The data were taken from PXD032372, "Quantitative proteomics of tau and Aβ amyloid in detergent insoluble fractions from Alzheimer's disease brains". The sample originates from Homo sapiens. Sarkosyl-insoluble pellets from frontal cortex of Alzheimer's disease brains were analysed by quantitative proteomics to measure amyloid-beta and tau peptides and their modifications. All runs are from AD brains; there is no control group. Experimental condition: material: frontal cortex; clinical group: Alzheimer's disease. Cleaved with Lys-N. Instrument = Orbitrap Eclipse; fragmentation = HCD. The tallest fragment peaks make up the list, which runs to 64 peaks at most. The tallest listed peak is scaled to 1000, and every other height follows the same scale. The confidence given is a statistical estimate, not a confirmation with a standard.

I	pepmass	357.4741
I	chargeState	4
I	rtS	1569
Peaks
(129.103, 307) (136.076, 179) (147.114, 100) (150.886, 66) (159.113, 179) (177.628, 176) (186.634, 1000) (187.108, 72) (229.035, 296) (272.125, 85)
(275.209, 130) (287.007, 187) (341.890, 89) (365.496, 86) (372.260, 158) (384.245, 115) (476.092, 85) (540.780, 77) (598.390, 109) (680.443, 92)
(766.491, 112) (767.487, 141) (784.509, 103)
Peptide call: KLRSIVSVGDPKK
Match probability: 0.90
Modifications: none | Molecular formula: C63H115N19O18 | Calculated monoisotopic mass: 1425.8667 Da | Explained intensity: 66% | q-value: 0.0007 | Observed mass: 1425.867 Da
Marked peaks: {"y3++": 186.634, "y1-H2O+": 129.103, "int(VS-CO)": 159.113, "y3+": 372.260, "b7-NH3+": 767.487, "y2+": 275.209, "b7-NH3++": 384.245, "b7-H2O+": 766.491, "b7+": 784.509, "y1+": 147.114, "b6-NH3+": 680.443, "int(VGD)": 272.125, "int(VS)": 187.108}